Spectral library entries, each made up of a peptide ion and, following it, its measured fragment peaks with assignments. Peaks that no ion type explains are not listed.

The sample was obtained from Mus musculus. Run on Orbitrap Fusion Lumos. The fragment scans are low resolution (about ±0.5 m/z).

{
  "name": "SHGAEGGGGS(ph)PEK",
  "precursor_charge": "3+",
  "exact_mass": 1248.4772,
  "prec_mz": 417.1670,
  "ions": {"129.1": [41.1, "y(1)-H2O"],"147.1": [36.5, "y(1)"],"197.1": [26.9, "a(2)"],"221.7": [50.6, "y(4)-H3PO4++"],"225.1": [100.0, "b(2)"],"250.3": [89.8, "y(5)-H3PO4++"],"264.1": [12.3, "b(3)-H2O"],"276.2": [20.2, "y(2)"],"278.6": [37.3, "y(6)-H3PO4++"],"282.1": [84.0, "b(3)"],"327.8": [19.7, "y(6)++"],"353.1": [72.8, "b(4)"],"373.2": [84.1, "y(3)"],"374.2": [17.9, "y(3) isotope"],"442.2": [21.7, "y(4)-H3PO4"],"482.2": [16.1, "b(5)"],"499.2": [63.3, "y(5)-H3PO4"],"500.2": [23.8, "y(5)-H3PO4 isotope"],"539.2": [15.2, "b(6)"],"613.3": [28.6, "y(7)-H3PO4"],"654.2": [15.9, "y(6)"],"670.3": [24.3, "y(8)-H3PO4"]}
}
Probability correct: 99%